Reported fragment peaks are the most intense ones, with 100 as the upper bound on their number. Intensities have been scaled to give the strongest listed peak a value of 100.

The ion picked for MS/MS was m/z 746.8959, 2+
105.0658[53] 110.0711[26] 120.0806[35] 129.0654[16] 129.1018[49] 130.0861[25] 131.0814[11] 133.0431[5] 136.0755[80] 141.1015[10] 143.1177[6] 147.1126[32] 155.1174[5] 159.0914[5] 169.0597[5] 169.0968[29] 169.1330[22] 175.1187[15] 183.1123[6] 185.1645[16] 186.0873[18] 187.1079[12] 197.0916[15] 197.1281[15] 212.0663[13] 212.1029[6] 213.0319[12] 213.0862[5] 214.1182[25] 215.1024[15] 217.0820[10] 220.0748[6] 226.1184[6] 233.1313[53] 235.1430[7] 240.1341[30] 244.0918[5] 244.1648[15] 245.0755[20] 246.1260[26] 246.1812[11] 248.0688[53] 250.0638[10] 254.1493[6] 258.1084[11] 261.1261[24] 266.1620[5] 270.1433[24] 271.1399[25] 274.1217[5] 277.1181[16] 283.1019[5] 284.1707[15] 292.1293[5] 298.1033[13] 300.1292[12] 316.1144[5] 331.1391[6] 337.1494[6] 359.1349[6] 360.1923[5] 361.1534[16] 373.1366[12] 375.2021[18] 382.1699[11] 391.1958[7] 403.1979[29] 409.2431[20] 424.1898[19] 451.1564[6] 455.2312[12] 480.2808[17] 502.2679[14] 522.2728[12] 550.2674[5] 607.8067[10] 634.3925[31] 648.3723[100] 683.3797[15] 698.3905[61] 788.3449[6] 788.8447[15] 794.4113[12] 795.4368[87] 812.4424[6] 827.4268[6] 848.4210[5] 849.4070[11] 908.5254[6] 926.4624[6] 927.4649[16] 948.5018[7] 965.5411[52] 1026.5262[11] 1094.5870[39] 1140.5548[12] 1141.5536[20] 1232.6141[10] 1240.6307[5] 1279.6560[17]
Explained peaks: y1 = 147.1126, y2 = 246.1812, y3 = 409.2431, y4 = 480.2808, y6 = 648.3723, y7 = 795.4368, y8 = 908.5254, y9 = 965.5411, y10 = 1094.5870, y12 = 1279.6560, b2 = 214.1182, b3 = 271.1399, y1-H2O = 129.1018, y1-NH3 = 130.0861, b2-NH3 = 197.0916, b4-NH3 = 382.1699, internal-PAA = 240.1341, internal-NGQ = 300.1292, internal-PAAY = 403.1979, internal-PAAYV = 502.2679, imm. F = 120.0806, imm. Y = 136.0755
Match: VNGQEGIFPAAYVK
Match confidence: 99%
Modifications: none
Formula: C69H105N17O20
Monoisotopic mass: 1491.7722 Da
Precursor mass error: +3.4 ppm
Share of listed intensity explained: 41%
Bonds covered: 11 of 13
Source protein: GRB2 (MEDL_57883, A0A8S3UXG3)
Residues: 203-216
Organism: Mytilus edulis
Stretches of unproven order: V1-N2, P9-A10
Further peaks fit a co-eluting peptide: SC(cam)LVDEAGYVDVDQGTLQHK [z=3] - b2 = 248.0688, y2 = 284.1707, b3 = 361.1534, y6 = 683.3797, y8 = 926.4624, y10 = 1140.5548

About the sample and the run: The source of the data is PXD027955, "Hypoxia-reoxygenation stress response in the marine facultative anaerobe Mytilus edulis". In terms of species, the sample is from Mytilus edulis. The sample: material: digestive gland mitochondria; extract: phosphoprotein enrichment; treatment: hypoxia-reoxygenation (10 min anoxia, 15 min reoxygenation). Proteins were digested with trypsin. These spectra were measured on Q Exactive.